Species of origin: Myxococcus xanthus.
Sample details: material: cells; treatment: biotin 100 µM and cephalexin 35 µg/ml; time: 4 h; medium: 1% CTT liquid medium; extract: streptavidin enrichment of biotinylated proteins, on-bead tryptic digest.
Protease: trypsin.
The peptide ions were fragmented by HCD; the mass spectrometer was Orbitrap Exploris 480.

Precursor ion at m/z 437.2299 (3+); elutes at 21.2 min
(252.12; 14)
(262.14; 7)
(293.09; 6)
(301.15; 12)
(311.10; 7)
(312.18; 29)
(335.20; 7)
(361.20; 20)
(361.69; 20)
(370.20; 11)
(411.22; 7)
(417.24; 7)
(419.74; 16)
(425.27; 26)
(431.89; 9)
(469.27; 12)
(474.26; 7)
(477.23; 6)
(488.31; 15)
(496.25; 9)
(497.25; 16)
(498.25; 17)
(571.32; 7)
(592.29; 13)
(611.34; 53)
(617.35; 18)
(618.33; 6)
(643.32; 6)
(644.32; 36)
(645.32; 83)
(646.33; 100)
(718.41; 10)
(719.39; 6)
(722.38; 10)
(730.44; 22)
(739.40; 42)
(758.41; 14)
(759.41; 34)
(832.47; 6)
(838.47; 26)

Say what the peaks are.
- int SNV, 301.15
- y2, 312.18
- y5-NH3 2+, 361.69
- y5 2+, 370.20
- y6 2+, 419.74
- y3, 425.27
- y7 2+, 469.27
- y4, 611.34
- y5-NH3, 722.38
- y5, 739.40
- y6, 838.47

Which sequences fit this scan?
GNSNVVQWLHR (confidence 99%)